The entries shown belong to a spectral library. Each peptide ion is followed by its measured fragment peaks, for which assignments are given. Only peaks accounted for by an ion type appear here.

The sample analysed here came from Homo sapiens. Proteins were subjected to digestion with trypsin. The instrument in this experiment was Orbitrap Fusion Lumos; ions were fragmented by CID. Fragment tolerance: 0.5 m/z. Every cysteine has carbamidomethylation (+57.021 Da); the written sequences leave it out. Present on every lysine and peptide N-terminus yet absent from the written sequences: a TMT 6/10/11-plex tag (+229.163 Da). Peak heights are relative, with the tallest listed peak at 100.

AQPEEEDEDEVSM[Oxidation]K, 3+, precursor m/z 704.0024
mass=301.18, height=2 (b1); mass=305.81, height=7 (y3++); mass=355.35, height=9 (y4++);
mass=376.31, height=28 (y1); mass=377.24, height=5 (y1 isotope); mass=411.21, height=2 (b2-H2O);
mass=429.29, height=37 (b2); mass=430.27, height=11 (b2 isotope); mass=523.31, height=29 (y2);
mass=524.28, height=12 (y2 isotope); mass=579.51, height=11 (b8++); mass=592.35, height=9 (y3-H2O);
mass=593.41, height=3 (y3-H2O isotope); mass=610.33, height=100 (y3); mass=611.32, height=45 (y3 isotope);
mass=637.08, height=12 (b9++); mass=655.33, height=11 (b4); mass=656.34, height=5 (b4 isotope);
mass=691.41, height=2 (y4-H2O); mass=692.43, height=19 (y4-NH3 or b10-H2O++); mass=709.40, height=4 (y4);
mass=728.25, height=3 (y10++); mass=751.15, height=65 (b11++); mass=784.44, height=13 (b5);
mass=785.58, height=18 (b12-H2O++); mass=794.26, height=9 (b12++); mass=838.50, height=3 (y5);
mass=859.31, height=12 (b13-H2O++ or b13-NH3++); mass=913.41, height=14 (b6); mass=953.44, height=2 (y6);
mass=1028.48, height=6 (b7); mass=1157.45, height=15 (b8); mass=1272.48, height=4 (b9);
mass=1401.51, height=6 (b10); mass=1500.62, height=3 (b11)
Confidence: firm